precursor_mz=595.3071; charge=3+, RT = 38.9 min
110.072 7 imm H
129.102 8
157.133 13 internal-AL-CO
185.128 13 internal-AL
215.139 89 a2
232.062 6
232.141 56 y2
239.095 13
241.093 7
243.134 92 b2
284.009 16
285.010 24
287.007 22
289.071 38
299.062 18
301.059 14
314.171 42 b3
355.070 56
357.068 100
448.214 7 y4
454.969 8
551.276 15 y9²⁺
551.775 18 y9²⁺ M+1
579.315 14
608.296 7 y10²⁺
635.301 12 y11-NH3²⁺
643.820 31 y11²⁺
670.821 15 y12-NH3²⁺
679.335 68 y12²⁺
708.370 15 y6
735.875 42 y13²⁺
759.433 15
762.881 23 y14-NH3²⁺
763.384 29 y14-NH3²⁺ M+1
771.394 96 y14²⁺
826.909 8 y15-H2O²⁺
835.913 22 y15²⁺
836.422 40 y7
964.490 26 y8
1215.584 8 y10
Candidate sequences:
  LEALAANHQQLFTDGR (99%)
PTMs: none | Molecular formula: C77H122N24O25 | Calculated monoisotopic mass: 1782.9013 Da | Explained intensity: 69% | Taxon: Homo sapiens | Order not shown by the fragments: L11-F12, T13-D14, G15-R16

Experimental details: The sample originates from Homo sapiens. Precursor fragmentation: HCD.